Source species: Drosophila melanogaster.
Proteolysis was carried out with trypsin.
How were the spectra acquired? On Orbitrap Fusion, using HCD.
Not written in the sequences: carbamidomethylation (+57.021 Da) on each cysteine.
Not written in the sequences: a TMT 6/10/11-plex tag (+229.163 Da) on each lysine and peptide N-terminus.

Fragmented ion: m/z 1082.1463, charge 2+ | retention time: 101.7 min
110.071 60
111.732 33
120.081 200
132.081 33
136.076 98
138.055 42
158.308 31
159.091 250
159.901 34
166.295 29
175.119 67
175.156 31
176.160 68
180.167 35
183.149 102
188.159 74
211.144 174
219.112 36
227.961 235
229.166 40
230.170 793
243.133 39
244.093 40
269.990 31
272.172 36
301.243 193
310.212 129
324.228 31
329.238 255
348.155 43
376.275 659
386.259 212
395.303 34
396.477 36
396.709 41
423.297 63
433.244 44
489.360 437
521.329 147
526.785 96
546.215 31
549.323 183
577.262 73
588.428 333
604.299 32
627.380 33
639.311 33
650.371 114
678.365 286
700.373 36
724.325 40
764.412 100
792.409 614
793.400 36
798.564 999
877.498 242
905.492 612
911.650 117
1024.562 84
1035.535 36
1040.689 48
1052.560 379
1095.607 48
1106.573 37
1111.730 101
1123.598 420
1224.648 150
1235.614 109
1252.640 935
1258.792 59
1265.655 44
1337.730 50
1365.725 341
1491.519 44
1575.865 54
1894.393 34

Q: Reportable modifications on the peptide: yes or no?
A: Modifications to report: none.

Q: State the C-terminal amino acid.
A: K, lysine.

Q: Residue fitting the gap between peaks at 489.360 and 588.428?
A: The match is valine (V): gap 99.068, residue mass 99.068.

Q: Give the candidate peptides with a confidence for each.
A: VGYENLFAEIPIVIK (0.99)

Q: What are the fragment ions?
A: 120.081 = imm. F, 136.076 = imm. Y, 183.149 = int. IP-CO, 211.144 = int. IP, 219.112 = int. FA, 230.170 = whole tag, 243.133 = int. EI, 244.093 = int. EN, 301.243 = a1, 310.212 = int. PIV, 324.228 = int. IPI, 329.238 = b1, 348.155 = int. FAE, 376.275 = y1, 386.259 = b2, 423.297 = int. IPIV, 489.360 = y2, 521.329 = a3, 549.323 = b3, 588.428 = y3, 650.371 = a4, 678.365 = b4, 764.412 = a5, 792.409 = b5, 798.564 = y5, 877.498 = a6, 905.492 = b6, 911.650 = y6, 1024.562 = a7, 1035.535 = b7-NH3, 1040.689 = y7, 1052.560 = b7, 1095.607 = a8, 1106.573 = b8-NH3, 1111.730 = y8, 1123.598 = b8, 1224.648 = a9, 1235.614 = b9-NH3, 1252.640 = b9, 1258.792 = y9, 1337.730 = a10, 1365.725 = b10, 1575.865 = b12

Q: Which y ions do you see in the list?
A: y1, y2, y3, y5, y6, y7, y8 and y9.

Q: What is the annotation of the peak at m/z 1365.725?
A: The annotation at m/z 1365.725 is b10, which stands for the first 10 residues (VGYENLFAEI), charge 1+.